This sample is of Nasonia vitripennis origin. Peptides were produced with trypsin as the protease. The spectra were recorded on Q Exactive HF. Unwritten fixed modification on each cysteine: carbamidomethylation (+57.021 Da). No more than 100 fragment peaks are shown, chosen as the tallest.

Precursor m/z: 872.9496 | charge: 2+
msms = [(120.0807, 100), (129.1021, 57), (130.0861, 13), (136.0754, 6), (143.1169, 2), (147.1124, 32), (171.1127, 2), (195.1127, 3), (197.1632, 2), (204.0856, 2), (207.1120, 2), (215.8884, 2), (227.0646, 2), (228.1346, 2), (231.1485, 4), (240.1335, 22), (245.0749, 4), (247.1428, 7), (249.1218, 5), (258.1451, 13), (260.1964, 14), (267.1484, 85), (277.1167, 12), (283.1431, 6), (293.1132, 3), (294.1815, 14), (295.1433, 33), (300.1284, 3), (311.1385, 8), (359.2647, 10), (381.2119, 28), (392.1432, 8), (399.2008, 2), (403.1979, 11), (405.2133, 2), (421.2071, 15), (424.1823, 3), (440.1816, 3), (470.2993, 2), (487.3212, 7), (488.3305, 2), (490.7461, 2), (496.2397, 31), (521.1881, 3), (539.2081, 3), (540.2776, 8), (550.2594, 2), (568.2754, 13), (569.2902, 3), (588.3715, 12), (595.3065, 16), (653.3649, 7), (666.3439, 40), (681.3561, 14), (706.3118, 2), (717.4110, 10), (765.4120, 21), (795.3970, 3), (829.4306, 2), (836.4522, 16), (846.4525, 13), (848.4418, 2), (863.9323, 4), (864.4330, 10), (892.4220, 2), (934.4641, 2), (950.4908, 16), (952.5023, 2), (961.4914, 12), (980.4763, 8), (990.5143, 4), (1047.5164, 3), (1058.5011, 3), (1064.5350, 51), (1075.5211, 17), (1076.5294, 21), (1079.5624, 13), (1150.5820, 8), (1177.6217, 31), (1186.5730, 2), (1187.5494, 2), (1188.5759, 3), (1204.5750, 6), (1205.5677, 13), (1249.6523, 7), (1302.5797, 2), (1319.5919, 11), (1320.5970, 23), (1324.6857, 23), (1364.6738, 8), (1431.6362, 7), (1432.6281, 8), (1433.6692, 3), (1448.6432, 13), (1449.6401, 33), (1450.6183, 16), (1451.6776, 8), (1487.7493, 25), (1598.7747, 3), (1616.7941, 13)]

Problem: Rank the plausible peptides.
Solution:
1. KEYFINNAVAVDSFK: 0.99

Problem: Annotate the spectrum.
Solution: [(147.11, "y1"), (294.18, "y2"), (381.21, "y3"), (496.24, "y4"), (595.31, "y5"), (666.34, "y6"), (765.41, "y7"), (836.45, "y8"), (950.49, "y9"), (1064.54, "y10"), (1177.62, "y11"), (1324.69, "y12"), (1487.75, "y13"), (1616.79, "y14"), (258.15, "b2"), (421.21, "b3"), (568.28, "b4"), (681.36, "b5"), (795.40, "b6"), (980.48, "b8"), (490.75, "b8^2"), (540.28, "b9^2"), (1150.58, "b10"), (1249.65, "b11"), (1364.67, "b12"), (1598.77, "b14"), (129.10, "y1-H2O"), (130.09, "y1-NH3"), (1047.52, "y10-NH3"), (240.13, "b2-H2O"), (403.20, "b3-H2O"), (550.26, "b4-H2O"), (892.42, "b7-NH3"), (653.36, "a5"), (863.93, "p-H2O^2"), (864.43, "p-NH3^2"), (143.12, "AV-CO internal"), (171.11, "AV internal"), (228.13, "IN internal"), (283.14, "YF-CO internal"), (293.11, "EY internal"), (300.13, "NNA internal"), (311.14, "YF internal"), (399.20, "NNAV internal"), (440.18, "EYF internal"), (120.08, "immonium F"), (136.08, "immonium Y")]
Further peaks fit a co-eluting peptide: FFEDENDEETQVLK [z=2] - y2 260.20, b2 295.14, y3 359.26, b3 424.18, y4 487.32, b4 539.21, y5 588.37, y6 717.41, y7 846.45, y9 1075.52, y11 1319.59, y12 1448.64